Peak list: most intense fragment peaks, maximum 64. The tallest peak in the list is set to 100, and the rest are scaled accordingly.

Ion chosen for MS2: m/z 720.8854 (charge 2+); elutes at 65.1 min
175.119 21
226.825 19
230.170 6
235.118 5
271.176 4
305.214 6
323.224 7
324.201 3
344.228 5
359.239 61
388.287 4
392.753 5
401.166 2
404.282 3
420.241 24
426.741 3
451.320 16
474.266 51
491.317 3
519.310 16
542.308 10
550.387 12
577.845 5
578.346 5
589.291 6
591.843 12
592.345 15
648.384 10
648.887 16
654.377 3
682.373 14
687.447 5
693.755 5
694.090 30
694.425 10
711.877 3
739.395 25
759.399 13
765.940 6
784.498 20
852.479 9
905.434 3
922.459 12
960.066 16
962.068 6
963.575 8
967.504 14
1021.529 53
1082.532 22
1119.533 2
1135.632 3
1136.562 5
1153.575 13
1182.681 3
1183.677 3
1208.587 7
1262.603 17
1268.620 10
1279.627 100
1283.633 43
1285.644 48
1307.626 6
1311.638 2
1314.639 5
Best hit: [TMTpro]-DVYGIDDALR
Confidence: confident
Other candidates: nothing close
Matched intensity: 42% | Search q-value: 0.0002
Annotation:
m/z 175.12: y1 +R
m/z 359.24: y3 +AL
m/z 474.27: y4 +D
m/z 589.29: y5 +D
m/z 759.40: y7 +GI
m/z 922.46: y8 +Y
m/z 1021.53: y9 +V
m/z 420.24: b1 +[TMTpro]-D
m/z 519.31: b2 +V
m/z 682.37: b3 +Y
m/z 739.40: b4 +G
m/z 852.48: b5 +I
m/z 967.50: b6 +D
m/z 1082.53: b7 +D
m/z 1153.58: b8 +A
m/z 271.18: y2-NH3
m/z 905.43: y8-NH3
m/z 491.32: a2
m/z 654.38: a3
m/z 711.88: precursor-H2O(2+)
m/z 401.17: int(GIDD)
m/z 305.21: cleaved tag

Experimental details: The proteins had been digested by trypsin. Data acquired on Orbitrap Fusion Lumos.